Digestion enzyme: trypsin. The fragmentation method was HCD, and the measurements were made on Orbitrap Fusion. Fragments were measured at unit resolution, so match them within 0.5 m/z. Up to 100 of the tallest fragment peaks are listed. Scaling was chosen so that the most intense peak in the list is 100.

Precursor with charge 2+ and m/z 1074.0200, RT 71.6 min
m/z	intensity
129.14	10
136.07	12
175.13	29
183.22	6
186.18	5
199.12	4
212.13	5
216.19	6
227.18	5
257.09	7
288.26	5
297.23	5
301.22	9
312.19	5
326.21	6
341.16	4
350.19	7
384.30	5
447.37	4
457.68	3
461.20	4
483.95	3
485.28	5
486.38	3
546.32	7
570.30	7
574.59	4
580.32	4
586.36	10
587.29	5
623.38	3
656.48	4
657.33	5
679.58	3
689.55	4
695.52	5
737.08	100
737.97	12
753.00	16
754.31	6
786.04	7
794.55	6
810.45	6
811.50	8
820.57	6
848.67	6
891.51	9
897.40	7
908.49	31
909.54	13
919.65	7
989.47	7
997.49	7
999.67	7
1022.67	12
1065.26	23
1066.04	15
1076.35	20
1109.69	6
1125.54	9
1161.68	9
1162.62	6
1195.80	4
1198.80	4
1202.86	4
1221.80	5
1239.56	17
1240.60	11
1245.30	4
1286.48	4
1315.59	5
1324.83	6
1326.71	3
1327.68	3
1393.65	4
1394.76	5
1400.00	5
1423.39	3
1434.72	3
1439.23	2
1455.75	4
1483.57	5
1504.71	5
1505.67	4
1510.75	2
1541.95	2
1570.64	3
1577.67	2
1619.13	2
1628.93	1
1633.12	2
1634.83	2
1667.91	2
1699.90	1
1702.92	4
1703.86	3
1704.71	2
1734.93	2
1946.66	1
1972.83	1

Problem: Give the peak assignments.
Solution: y13 2+ (737.08), y9 (908.49), y1 (175.13), precursor-H2O 2+ (1065.26), b10 (1239.56), y9 isotope (909.54), y10 (1022.67), immonium Y (136.07), b10 isotope (1240.60), b9 (1125.54), y9-NH3 (891.51), y11-NH3 (1161.68), y8 (811.50), b3 (350.19), y5 (570.30), y7 (754.31), y11-NH3 isotope (1162.62), y2 (288.26), y13-NH3 (1455.75), b12 (1393.65), b15 (1634.83), b14 (1577.67), b18 (1972.83)

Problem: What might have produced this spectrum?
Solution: [+42.0106]-SYGPLDMYRNPGPSGPQLR
How sure: confident
Competing matches: none